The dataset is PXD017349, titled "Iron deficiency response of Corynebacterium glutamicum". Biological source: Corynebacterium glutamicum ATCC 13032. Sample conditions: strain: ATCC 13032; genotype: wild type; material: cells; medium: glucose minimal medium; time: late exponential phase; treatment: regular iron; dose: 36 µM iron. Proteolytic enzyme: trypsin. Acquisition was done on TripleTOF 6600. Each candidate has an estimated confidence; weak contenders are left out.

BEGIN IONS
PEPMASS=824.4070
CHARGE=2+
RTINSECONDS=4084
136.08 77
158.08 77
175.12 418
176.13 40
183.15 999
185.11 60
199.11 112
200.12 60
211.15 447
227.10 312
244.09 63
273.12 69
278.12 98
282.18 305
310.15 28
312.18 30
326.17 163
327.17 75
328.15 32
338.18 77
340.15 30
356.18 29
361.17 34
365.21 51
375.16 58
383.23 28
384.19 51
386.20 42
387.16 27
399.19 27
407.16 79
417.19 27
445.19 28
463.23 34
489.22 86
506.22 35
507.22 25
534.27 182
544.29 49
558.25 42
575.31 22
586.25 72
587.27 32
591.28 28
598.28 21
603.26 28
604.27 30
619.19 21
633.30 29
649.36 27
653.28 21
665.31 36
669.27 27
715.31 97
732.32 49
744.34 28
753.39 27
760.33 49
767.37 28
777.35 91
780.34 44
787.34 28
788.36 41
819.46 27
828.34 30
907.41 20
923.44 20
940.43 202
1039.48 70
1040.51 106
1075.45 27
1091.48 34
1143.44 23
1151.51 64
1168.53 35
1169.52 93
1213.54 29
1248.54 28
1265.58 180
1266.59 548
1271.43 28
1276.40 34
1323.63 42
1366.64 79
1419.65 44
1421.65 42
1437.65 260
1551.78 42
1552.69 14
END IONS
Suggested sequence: PIATPEVYNEMLDR
Confidence: 0.99
Alternatives: -
Theoretical neutral mass: 1646.7974 Da
Precursor error: +1.2 ppm
Explained intensity: 58%
Cleavages seen: 9 of 13
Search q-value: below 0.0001
From protein: Fructose-bisphosphate aldolase (fba, P19537)
Residues: 2-15
Fragment ions:
y1+ 175.12
y4+ 534.27
y6+ 777.35
y7+ 940.43
y8+ 1039.48
y9+ 1168.53
y10+ 1265.58
y10++ 633.30
y11+ 1366.64
y12+ 1437.65
b2+ 211.15
b3+ 282.18
b4+ 383.23
y2-NH3+ 273.12
y3-NH3+ 386.20
y6-NH3+ 760.33
y9-NH3+ 1151.51
y10-NH3+ 1248.54
y12-H2O+ 1419.65
y13-NH3++ 767.37
a2+ 183.15
internal PE 227.10
internal NE 244.09
internal PEV 326.17
internal ATPE 399.19
internal PEVYNE 732.32
imm. Y 136.08